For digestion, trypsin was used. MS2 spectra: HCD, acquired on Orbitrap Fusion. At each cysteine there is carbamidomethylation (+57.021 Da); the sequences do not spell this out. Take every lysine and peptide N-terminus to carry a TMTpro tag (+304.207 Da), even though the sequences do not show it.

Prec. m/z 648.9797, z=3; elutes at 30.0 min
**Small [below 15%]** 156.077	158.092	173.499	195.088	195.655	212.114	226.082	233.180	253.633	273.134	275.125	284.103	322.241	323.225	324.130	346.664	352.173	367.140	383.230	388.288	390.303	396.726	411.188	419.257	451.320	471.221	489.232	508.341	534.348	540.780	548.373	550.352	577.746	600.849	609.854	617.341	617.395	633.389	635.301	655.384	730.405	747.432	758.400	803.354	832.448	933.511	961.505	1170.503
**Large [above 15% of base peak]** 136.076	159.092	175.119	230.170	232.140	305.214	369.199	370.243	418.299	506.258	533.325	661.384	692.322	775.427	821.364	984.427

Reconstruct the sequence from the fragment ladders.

The precursor sits at m/z 648.9797 with charge 3+, so the neutral mass is 1943.917 Da.

We read the y series from the C-terminus, starting from water plus a proton (19.018):
y1 175.119: +156.101 = R
y2 232.140: +57.021 = G
y3 369.199: +137.059 = H
y4 506.258: +137.059 = H
y5 635.301: +129.043 = E
y6 692.322: +57.021 = G
y7 821.364: +129.042 = E
y8 984.427: +163.063 = Y
y9 1170.503: +186.076 = W
Last y ion to MH+: 774.42 = a gap, not read here

Starting from a proton (1.007), the b series reads from the N-terminus:
b1 418.299: +417.292 = L/I with the terminal +304.21
b2 533.325: +115.026 = D
b3 661.384: +128.059 = Q
b4 775.427: +114.043 = N
b5 961.505: +186.078 = W

The peptide in the match is IDQNWYEGEHHGR, at 1943.920 Da by calculation. The masses do not tell L from I, so that choice is not read from the ladders.

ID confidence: 0.99
Interpreted peaks:
m/z 136.076: imm(Y)
m/z 158.092: y1-NH3
m/z 159.092: imm(W)
m/z 175.119: y1
m/z 195.088: int(HG)
m/z 232.140: y2
m/z 253.633: y4 2+
m/z 275.125: int(HH)
m/z 305.214: intact tag
m/z 324.130: int(GEH)
m/z 346.664: y6 2+
m/z 352.173: y3-NH3
m/z 369.199: y3
m/z 390.303: a1
m/z 411.188: y7 2+
m/z 418.299: b1
m/z 489.232: y4-NH3
m/z 506.258: y4
m/z 533.325: b2
m/z 633.389: a3
m/z 635.301: y5
m/z 661.384: b3
m/z 692.322: y6
m/z 747.432: a4
m/z 758.400: b4-NH3
m/z 775.427: b4
m/z 803.354: y7-H2O
m/z 821.364: y7
m/z 933.511: a5
m/z 961.505: b5
m/z 984.427: y8
m/z 1170.503: y9